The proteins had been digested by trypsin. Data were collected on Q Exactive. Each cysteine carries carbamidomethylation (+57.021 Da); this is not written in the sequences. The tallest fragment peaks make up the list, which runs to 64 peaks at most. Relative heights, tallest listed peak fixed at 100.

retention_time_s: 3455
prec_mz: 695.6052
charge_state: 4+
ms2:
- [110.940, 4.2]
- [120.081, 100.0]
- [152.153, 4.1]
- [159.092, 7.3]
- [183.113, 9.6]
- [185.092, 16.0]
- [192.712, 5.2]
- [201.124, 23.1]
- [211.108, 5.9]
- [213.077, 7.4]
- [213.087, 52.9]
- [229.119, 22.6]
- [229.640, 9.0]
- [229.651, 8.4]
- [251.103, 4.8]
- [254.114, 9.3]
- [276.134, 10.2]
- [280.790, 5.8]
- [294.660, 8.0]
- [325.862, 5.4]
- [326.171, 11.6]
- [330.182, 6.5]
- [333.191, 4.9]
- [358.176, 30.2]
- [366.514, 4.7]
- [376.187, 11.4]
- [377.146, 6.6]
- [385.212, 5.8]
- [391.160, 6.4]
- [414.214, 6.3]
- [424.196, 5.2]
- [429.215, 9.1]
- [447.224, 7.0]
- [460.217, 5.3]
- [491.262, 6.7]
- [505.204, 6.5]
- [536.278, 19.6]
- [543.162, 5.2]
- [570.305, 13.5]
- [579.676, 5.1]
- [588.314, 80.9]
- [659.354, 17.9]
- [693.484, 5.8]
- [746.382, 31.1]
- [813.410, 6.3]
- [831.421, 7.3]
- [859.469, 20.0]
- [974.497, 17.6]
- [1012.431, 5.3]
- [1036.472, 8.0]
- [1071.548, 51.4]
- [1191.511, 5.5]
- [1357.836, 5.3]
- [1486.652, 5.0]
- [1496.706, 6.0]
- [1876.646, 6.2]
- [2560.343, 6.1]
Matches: {"EVFAPSSIFQDNFLIPDISAPGTWK": "99%"}
Calculated monoisotopic mass: 2778.3905 Da | Precursor mass error: +0.4 ppm | Matched intensity: 79% | Order not fixed by the main ion series: E1-V2, P5-I8, F9-I15, G22-T23, W24-K25
Peak labels:
immonium F	120.081
immonium W	159.092
int. PS	185.092
a2	201.124
b2-H2O	211.108
int. PD	213.087
b2	229.119
int. FQ	276.134
y5++	294.660
int. IPD	326.171
y6++	330.182
y2	333.191
b3-H2O	358.176
b3	376.187
int. DNF	377.146
int. FQD	391.160
b4-H2O	429.215
b4	447.224
y4	491.262
int. FQDN	505.204
y10++	536.278
y5-H2O	570.305
y5	588.314
y6	659.354
y7	746.382
b8-H2O	813.410
b8	831.421
y8	859.469
y9	974.497
y10	1071.548